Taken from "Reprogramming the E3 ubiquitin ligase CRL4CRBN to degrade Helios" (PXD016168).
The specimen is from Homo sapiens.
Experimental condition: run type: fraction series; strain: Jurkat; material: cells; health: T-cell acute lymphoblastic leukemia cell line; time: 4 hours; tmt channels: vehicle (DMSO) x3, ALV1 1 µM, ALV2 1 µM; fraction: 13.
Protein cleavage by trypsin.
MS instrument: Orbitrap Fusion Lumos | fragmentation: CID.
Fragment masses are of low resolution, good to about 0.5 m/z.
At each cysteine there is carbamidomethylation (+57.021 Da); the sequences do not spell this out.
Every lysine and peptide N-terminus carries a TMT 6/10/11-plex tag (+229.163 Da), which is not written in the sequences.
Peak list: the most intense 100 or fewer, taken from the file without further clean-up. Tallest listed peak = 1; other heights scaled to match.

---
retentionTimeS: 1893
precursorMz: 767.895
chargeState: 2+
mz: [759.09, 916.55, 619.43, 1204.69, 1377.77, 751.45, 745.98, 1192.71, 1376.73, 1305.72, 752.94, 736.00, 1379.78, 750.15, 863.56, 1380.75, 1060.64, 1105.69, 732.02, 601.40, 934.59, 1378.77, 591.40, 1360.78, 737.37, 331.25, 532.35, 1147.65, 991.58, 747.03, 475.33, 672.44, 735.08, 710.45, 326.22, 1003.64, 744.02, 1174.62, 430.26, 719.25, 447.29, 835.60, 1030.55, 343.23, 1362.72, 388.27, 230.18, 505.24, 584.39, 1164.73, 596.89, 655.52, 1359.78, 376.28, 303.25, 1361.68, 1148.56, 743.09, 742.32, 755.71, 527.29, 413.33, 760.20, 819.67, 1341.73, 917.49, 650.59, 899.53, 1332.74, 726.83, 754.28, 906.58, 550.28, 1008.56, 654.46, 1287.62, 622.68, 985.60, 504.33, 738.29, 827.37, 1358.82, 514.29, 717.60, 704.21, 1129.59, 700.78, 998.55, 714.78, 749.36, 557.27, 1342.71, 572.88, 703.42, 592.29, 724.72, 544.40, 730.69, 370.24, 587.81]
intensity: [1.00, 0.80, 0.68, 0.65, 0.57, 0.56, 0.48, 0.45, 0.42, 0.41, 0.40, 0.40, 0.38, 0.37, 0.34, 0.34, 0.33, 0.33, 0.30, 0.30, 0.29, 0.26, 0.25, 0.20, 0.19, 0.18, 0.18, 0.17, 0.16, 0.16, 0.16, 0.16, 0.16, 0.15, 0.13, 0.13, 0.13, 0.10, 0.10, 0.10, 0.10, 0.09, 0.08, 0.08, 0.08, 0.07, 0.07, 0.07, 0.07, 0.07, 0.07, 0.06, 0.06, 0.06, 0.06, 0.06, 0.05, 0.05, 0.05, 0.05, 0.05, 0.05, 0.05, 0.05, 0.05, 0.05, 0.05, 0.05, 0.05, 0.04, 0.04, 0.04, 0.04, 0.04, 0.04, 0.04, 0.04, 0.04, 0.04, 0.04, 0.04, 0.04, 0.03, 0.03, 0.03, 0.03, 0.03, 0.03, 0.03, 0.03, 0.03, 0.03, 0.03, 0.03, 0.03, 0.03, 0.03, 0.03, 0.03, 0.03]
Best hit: TGSGSPFAGNSPAR
Probability: 99%
Mods: only the fixed ones
Elemental formula: C62[13C]4H104N19[15N]O22
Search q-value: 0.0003
Neutral mass: 1533.775 Da
Order not shown by the fragments: P6-F7, P12-A13
What each peak is:
343.23: y3
430.26: y4
544.40: y5
672.44: y7
916.55: y9
1003.64: y10
1060.64: y11
1147.65: y12
1204.69: y13
331.25: b1
388.27: b2
475.33: b3
532.35: b4
619.43: b5
863.56: b7
934.59: b8
991.58: b9
1105.69: b10
1192.71: b11
1360.78: b13
326.22: y3-NH3
413.33: y4-NH3
527.29: y5-NH3
584.39: y6-NH3
654.46: y7-H2O
899.53: y9-NH3
985.60: y10-H2O
1129.59: y12-H2O
370.24: b2-H2O
514.29: b4-H2O
1174.62: b11-H2O
303.25: a1
447.29: a3
504.33: a4
591.40: a5
835.60: a7
906.58: a8
1164.73: a11
1332.74: a13
601.40: y6 or b5-H2O
759.09: p-H2O++
917.49: y9 iso1
1148.56: y12 iso1
1361.68: b13 iso1